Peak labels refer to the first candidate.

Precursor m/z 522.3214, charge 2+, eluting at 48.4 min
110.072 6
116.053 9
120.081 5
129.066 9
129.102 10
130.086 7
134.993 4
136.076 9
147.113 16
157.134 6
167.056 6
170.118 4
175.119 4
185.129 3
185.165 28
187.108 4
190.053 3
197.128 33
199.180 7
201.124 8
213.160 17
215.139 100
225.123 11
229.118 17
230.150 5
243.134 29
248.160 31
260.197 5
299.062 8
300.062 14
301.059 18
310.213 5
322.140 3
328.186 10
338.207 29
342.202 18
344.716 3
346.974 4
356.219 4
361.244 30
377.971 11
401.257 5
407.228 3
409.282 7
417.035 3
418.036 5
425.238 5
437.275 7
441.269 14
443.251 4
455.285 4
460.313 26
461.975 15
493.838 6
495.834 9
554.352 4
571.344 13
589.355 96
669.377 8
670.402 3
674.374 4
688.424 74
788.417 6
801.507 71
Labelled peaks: [(147.113, "y1"), (248.160, "y2"), (361.244, "y3"), (460.313, "y4"), (589.355, "y5"), (688.424, "y6"), (344.716, "y6^2"), (801.507, "y7"), (401.257, "y7^2"), (243.134, "b2"), (356.219, "b3"), (455.285, "b4"), (129.102, "y1-H2O"), (130.086, "y1-NH3"), (230.150, "y2-H2O"), (571.344, "y5-H2O"), (225.123, "b2-H2O"), (338.207, "b3-H2O"), (437.275, "b4-H2O"), (215.139, "a2"), (185.165, "internal LV-CO"), (201.124, "internal VE-CO"), (213.160, "internal LV"), (229.118, "internal VE"), (328.186, "internal VEV"), (342.202, "internal LVE"), (441.269, "internal LVEV"), (443.251, "internal EVLT")]
Top candidate: EILVEVLTK (99%)
Mods: none
Matched intensity: 73%
Bonds covered: 7 of 8
Protein: Unconventional myosin-IXb (MYO9B, Q13459)
Protein positions: 447-455
Protein's organism: Homo sapiens
Neutral mass: 1042.628 Da

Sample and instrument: organism=Homo sapiens. Digest: trypsin. The fragmentation method was HCD.